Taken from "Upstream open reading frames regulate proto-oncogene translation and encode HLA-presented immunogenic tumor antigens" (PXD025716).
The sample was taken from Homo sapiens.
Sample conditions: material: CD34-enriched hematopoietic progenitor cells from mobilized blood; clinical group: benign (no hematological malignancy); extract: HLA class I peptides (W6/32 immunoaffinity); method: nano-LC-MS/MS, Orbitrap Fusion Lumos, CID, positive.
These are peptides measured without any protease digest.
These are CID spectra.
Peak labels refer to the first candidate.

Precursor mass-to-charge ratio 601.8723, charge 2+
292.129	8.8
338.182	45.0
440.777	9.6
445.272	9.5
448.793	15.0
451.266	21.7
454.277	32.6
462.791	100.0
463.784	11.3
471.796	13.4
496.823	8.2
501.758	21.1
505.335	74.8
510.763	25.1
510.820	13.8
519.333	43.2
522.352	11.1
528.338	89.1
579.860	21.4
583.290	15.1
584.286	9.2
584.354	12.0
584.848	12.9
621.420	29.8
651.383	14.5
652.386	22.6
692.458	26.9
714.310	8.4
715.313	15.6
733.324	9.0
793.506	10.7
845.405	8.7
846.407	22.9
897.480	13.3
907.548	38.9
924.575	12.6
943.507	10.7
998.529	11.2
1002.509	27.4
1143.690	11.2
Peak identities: 924.575 is b(8) | 462.791 is b(8)^2 | 519.333 is b(9)^2 +L | 522.352 is b(4)-17 | 621.420 is b(5)-17 | 692.458 is b(6)-17 | 793.506 is b(7)-17 | 907.548 is b(8)-17 | 454.277 is b(8)-17^2 | 510.820 is b(9)-17^2
Match: RRILVATNLF
Probability: 0.60